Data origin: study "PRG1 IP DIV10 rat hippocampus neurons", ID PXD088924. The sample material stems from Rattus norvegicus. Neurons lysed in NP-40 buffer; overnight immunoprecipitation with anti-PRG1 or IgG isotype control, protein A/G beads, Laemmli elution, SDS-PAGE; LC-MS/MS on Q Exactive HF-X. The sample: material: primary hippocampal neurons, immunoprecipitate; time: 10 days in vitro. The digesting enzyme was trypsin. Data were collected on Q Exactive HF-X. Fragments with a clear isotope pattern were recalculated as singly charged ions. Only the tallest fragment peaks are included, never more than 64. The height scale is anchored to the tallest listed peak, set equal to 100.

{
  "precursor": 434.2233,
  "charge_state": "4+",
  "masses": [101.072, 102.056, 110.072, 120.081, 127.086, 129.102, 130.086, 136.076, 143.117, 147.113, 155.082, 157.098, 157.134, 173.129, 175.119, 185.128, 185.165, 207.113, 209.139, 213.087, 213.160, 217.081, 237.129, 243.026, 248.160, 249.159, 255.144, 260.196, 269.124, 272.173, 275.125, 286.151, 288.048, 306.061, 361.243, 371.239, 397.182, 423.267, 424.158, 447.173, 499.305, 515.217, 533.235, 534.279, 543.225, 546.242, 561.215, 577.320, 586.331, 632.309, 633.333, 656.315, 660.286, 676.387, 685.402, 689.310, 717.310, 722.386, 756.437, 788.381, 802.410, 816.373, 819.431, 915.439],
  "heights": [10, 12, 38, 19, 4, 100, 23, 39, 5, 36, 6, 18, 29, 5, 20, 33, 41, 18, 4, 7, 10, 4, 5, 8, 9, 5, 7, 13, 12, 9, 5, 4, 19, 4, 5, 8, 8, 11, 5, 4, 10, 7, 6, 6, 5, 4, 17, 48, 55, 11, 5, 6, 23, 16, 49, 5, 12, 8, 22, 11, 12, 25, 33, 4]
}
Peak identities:
y1	147.113
y2	260.196
y3	423.267
y6	722.386
y7	819.431
b2	157.098
b8	816.373
b9	915.439
b13 2+	656.315
y1-NH3	130.086
y7-NH3	802.410
a2	129.102
a8	788.381
internal PGN	269.124
internal PGNQ	397.182
internal NGDH	424.158
internal GDHH	447.173
immonium Q	101.072
immonium H	110.072
immonium Y	136.076
Interpretation: VGVNGDHHVPGNQYLK - 0.90
PTMs: none
Calculated mass: 1732.8645 Da
Precursor mass error: -0.2 ppm
Matched intensity: 40%
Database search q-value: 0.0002
From protein: Phospholipid phosphatase-related protein type 4 (Plppr4, Q7TMB7)
Residues: 490-505
Neutral mass: 1732.864 Da
Order not shown by the fragments: V1-G2, V3-H8, G11-Q13